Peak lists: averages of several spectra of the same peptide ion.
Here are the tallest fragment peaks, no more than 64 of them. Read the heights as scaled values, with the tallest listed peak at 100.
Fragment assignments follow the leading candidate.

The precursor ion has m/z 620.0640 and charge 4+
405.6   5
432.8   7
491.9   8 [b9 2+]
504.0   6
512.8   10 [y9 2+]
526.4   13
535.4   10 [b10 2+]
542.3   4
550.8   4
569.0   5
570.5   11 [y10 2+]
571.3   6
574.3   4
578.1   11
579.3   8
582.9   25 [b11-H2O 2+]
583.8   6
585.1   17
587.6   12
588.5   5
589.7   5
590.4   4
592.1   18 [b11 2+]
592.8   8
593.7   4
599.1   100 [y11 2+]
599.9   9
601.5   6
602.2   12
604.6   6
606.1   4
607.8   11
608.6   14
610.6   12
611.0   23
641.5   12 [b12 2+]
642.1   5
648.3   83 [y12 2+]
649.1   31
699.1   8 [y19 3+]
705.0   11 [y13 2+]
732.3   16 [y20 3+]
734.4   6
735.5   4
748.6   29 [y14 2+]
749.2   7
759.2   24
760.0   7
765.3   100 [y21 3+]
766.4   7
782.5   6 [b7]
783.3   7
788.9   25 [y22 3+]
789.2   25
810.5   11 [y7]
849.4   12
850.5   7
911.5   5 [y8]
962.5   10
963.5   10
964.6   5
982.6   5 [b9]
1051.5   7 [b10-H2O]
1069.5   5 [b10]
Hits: {"IAVVHDM[Oxidation]AESIVGDITPHENVSK": 0.99}
Formula: C106H173N29O37S | Monoisotopic mass: 2476.2268 Da | Intensity explained: 56% | Bond coverage: 13 of 22

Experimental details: Organism of origin: Schizosaccharomyces pombe. Fragmentation was carried out by CID. MS2 resolution: low (0.5 m/z tolerance).